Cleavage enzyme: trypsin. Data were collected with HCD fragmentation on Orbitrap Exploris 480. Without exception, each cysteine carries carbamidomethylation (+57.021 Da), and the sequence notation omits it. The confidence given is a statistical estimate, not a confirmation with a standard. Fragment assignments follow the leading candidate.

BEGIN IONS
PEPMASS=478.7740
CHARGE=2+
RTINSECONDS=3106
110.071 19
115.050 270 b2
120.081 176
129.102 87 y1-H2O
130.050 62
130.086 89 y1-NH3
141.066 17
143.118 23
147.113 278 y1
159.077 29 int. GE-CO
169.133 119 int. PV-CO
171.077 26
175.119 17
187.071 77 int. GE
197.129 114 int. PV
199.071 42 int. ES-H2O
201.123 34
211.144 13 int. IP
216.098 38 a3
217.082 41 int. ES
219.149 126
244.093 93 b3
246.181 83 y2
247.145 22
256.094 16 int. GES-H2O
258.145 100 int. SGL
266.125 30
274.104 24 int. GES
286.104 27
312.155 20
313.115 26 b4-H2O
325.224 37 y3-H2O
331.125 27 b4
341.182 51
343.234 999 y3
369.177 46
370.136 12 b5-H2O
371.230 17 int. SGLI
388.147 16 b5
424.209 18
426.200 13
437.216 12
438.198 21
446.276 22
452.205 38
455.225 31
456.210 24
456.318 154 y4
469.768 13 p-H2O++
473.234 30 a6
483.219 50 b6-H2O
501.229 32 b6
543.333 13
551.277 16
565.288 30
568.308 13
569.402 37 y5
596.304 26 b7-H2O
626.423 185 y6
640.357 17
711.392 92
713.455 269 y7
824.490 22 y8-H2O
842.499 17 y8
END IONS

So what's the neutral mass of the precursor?
A neutral mass of 955.533 Da follows from (m/z − 1.00728) × 2.

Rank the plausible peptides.
1. GGESGLIPVK: confident, 99%